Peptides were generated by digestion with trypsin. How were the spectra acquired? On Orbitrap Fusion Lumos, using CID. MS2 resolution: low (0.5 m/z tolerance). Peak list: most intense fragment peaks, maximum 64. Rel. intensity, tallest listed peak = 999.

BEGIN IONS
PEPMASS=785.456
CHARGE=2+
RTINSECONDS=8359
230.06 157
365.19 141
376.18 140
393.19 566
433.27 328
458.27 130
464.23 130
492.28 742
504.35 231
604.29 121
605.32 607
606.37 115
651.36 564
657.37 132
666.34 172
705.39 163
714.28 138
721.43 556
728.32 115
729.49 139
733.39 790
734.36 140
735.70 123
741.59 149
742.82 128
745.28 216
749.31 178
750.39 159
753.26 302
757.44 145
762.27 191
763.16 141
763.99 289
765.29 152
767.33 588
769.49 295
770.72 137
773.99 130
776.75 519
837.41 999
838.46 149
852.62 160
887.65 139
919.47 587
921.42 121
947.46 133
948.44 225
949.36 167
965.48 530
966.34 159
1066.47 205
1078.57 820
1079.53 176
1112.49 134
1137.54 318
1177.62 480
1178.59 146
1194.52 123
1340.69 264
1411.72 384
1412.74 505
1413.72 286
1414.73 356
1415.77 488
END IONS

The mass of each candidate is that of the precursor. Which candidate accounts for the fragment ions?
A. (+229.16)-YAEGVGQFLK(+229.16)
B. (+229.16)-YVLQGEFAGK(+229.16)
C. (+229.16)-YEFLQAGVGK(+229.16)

B ((+229.16)-YVLQGEFAGK(+229.16)). Matched b and y fragment ions: 7 for A, 16 for B and 6 for C.

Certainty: very strong
Identified fragments: y6 (837.41); y8 (1078.57); b4 (733.39); b2 (492.28); b3 (605.32); b6 (919.47); b1 (393.19); y4 (651.36); y7 (965.48); p-H2O^2+ (776.75); y9 (1177.62); y2 (433.27); b8 (1137.54); y3 (504.35); y7-NH3 (948.44); b7 (1066.47); y8 isotope (1079.53); y7-NH3 isotope (949.36); a4 (705.39); y7 isotope (966.34); y6 isotope (838.46); y9 isotope (1178.59); a1 (365.19); y1 (376.18); b4 isotope (734.36); y7-H2O (947.46); a2 (464.23); b9 (1194.52); b3 isotope (606.37)